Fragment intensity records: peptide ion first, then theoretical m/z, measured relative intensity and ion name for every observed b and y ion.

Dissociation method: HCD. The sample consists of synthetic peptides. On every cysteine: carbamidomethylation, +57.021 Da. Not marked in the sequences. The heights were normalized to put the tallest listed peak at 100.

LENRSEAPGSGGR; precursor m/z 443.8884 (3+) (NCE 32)
175.119 5 y(1)
232.140 1 y(2)
243.134 9 b(2)
265.638 88 y(6)++
289.162 9 y(3)
300.659 1 b(5)++
301.156 2 y(7)++
365.180 5 b(6)++
365.678 2 y(8)++
376.194 25 y(4)
400.698 2 b(7)++
433.215 100 y(5)
530.268 99 y(6)
544.266 57 y(11)++
601.305 12 y(7)
608.787 45 y(12)++
729.353 64 b(6)
730.348 20 y(8)
800.390 56 b(7)
817.380 3 y(9)

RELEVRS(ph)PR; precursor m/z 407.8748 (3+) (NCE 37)
175.119 49 y(1)
272.172 100 y(2)
286.151 28 b(2)
347.673 2 y(5)++
392.227 27 b(6)++
399.235 30 b(3)
528.278 71 b(4)
627.346 14 b(5)

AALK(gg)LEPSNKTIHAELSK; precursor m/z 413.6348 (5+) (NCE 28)
143.081 25 b(2)
147.113 21 y(1)
234.145 13 y(2)
249.655 7 b(4)++
256.166 5 b(3)
342.687 8 y(6)++
347.229 8 y(3)
399.229 7 y(7)++
442.245 100 y(12)+++
449.753 10 y(8)++
476.271 12 y(4)
513.801 8 y(9)++
522.954 5 y(14)+++
547.309 28 y(5)
570.822 14 y(10)++
614.338 27 y(11)++
662.865 68 y(12)++
684.367 17 y(6)
727.386 9 y(13)++
797.452 8 y(7)
898.499 11 y(8)

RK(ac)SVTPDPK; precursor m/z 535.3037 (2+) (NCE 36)
147.113 13 y(1)
244.166 82 y(2)
307.685 1 b(5)++
456.245 1 y(4)
513.314 2 b(4)
614.362 8 b(5)
711.415 1 b(6)
826.442 100 b(7)

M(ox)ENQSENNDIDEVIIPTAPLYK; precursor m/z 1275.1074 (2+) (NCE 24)
391.128 1 b(3)
519.187 3 b(4)
520.313 13 y(4)
591.350 4 y(5)
735.261 1 b(6)
789.451 100 y(7)
902.535 15 y(8)
1015.619 8 y(9)
1078.374 2 b(9)
1114.687 2 y(10)
1191.458 2 b(10)
1243.730 1 y(11)
1306.485 2 b(11)
1358.757 5 y(12)
1435.528 1 b(12)
1471.841 2 y(13)
1534.596 3 b(13)
1647.680 5 b(14)
1760.764 12 b(15)
1814.953 2 y(16)

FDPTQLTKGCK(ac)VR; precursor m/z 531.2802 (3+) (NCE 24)
175.119 2 y(1)
263.103 15 b(2)
445.747 2 y(7)++
502.289 4 y(8)++
566.319 8 y(9)++
616.843 9 y(10)++
661.345 3 y(5)
665.369 100 y(11)++
722.882 12 y(12)++
789.440 1 y(6)
890.488 1 y(7)

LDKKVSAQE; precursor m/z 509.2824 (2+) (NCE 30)
148.060 100 y(1)
229.118 55 b(2)
276.119 24 y(2)
357.213 9 b(3)
371.727 12 b(7)++
395.227 89 y(7)++
434.188 14 y(4)
435.756 54 b(8)++
452.740 62 y(8)++
485.308 15 b(4)
584.377 36 b(5)
661.352 40 y(6)
671.409 14 b(6)
742.446 28 b(7)
789.446 51 y(7)
870.504 33 b(8)
904.473 41 y(8)

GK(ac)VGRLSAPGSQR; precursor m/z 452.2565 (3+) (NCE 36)
175.119 22 y(1)
228.134 35 b(2)
270.666 2 b(5)++
272.646 29 y(5)++
303.178 2 y(2)
308.164 2 y(6)++
390.210 9 y(3)
447.231 42 y(4)
514.783 43 y(10)++
540.325 7 b(5)
544.284 67 y(5)
564.318 100 y(11)++
615.321 10 y(6)
702.353 15 y(7)
740.441 10 b(7)
811.478 10 b(8)
815.437 10 y(8)

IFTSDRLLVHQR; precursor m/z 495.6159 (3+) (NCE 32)
175.119 5 y(1)
220.622 1 y(3)++
261.160 4 b(2)
303.178 2 y(2)
440.236 4 y(3)
461.291 11 y(7)++
518.804 1 y(8)++
539.305 3 y(4)
562.320 12 y(9)++
591.835 1 b(10)++
612.844 100 y(10)++
652.389 2 y(5)
686.378 81 y(11)++
765.473 2 y(6)

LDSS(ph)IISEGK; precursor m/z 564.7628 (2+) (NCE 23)
147.113 16 y(1)
204.134 36 y(2)
229.118 100 b(2)
316.150 15 b(3)
333.177 14 y(3)
420.209 88 y(4)
450.707 21 y(8)++
533.293 83 y(5)
596.233 9 b(5)
646.377 21 y(6)
709.317 14 b(6)
813.375 20 y(7)
900.407 94 y(8)
1015.434 74 y(9)

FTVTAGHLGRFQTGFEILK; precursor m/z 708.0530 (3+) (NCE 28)
147.113 12 y(1)
249.123 32 b(2)
260.197 12 y(2)
373.281 5 y(3)
449.239 7 b(4)
648.359 17 y(11)++
658.349 5 b(12)++
704.901 12 y(12)++
708.873 5 b(13)++
714.357 5 b(7)
773.430 20 y(13)++
801.941 61 y(14)++
807.461 2 y(7)
810.918 2 b(15)++
827.441 5 b(8)
837.460 51 y(15)++
875.439 27 b(16)++
887.984 100 y(16)++
931.981 15 b(17)++
937.518 71 y(17)++
988.042 15 y(18)++
988.523 22 b(18)++

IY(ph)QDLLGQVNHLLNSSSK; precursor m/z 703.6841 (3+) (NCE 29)
147.113 10 y(1)
234.145 9 y(2)
321.177 3 y(3)
357.121 100 b(2)
408.209 7 y(4)
443.243 11 y(8)++
485.180 24 b(3)
500.265 11 y(9)++
522.252 15 y(5)
549.799 7 y(10)++
600.207 43 b(4)
635.336 22 y(6)
642.339 84 y(12)++
681.316 3 b(11)++
698.881 71 y(13)++
713.291 27 b(5)
737.858 3 b(12)++
748.420 26 y(7)
755.423 43 y(14)++
812.936 74 y(15)++
826.375 14 b(6)
876.966 78 y(16)++
885.479 18 y(8)
998.480 75 y(17)++
1011.455 11 b(8)
1098.590 14 y(10)
1283.670 15 y(12)
1396.754 2 y(13)